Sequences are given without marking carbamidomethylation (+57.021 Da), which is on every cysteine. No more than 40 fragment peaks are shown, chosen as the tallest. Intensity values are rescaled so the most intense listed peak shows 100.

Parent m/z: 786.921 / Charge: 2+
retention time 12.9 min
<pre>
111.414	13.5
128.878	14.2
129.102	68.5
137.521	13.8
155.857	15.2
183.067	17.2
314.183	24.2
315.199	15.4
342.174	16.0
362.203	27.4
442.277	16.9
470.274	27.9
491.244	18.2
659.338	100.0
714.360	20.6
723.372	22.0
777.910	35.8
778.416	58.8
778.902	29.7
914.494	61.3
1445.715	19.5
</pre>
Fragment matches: 659.338 -> y6 | 129.102 -> y1-H2O | 914.494 -> b10 | 778.416 -> precursor-NH3++ | 777.910 -> precursor-H2O++ | 470.274 -> b6 | 362.203 -> y3 | 314.183 -> b4 | 714.360 -> y15-NH3++ | 491.244 -> y4 | 442.277 -> a6
Shortlist:
- KGGAGVTSQKPAETNK (confidence 90%)
Modifications: none | Bonds covered: 5 of 15 | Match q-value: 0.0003 | Organism: Bacillus amyloliquefaciens | Measured neutral mass: 1571.827 Da | Order not shown by the fragments: K1-A4, G5-V6, T7-K10, P11-A12, T14-K16

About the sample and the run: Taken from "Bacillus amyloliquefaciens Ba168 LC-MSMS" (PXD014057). The biological source of the sample is Bacillus amyloliquefaciens. Sample details: strain: Ba168 (CGMCC 6462); material: culture supernatant proteins; medium: inorganic nitrogen medium (glucose, ammonium sulfate); time: 72 h; extract: ammonium sulfate precipitate, tryptic digest. Proteolytic enzyme: trypsin. Acquired on Q Exactive.